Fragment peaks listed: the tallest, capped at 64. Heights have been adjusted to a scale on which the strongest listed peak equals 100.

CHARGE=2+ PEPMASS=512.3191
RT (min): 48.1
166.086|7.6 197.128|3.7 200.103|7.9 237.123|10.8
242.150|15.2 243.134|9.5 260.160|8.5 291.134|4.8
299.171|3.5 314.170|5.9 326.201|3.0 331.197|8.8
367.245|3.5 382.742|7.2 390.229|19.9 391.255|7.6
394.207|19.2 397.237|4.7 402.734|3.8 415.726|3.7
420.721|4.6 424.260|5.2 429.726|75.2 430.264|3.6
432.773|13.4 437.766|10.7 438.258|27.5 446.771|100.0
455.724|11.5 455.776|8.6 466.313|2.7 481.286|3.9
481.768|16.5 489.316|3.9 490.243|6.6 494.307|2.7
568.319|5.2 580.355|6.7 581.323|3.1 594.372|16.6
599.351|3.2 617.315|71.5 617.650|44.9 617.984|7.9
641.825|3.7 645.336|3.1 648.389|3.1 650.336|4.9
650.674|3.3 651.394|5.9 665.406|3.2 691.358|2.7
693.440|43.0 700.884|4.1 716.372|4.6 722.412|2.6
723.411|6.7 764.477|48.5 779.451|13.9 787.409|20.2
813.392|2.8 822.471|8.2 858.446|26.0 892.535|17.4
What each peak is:
260.160: y2 +QI
331.197: y3 +A
430.264: y4 +V
455.776: y8^2
367.245: b3 +IPR
466.313: b4 +V
594.372: b5 +Q
693.440: b6 +V
764.477: b7 +A
382.742: b7^2
892.535: b8 +Q
446.771: b8^2
242.150: y2-18
243.134: y2-17
314.170: y3-17
437.766: b8-18^2
438.258: b8-17^2
299.171: int. QVA
481.286: int. PRVQ
580.355: int. PRVQV
651.394: int. PRVQVA
Proposed sequence: IPRVQVAQI
Reliability: 99%
Modified residues: none
Elemental formula: C46H82N14O12
Calculated mass: 1022.6237 Da
Error: -0.0 ppm
Share of listed intensity explained: 42%
Bond coverage: 7 of 8
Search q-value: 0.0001
Species: Homo sapiens
Order taken from the database: P2-R3

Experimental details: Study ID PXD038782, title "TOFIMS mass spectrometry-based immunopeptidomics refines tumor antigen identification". Sample origin: Homo sapiens. Recorded for this sample: extract: HLA ligand immunoaffinity purification; method: Orbitrap Fusion Lumos DDA. These peptides were analyzed without prior protease digestion. The spectra were recorded with CID fragmentation.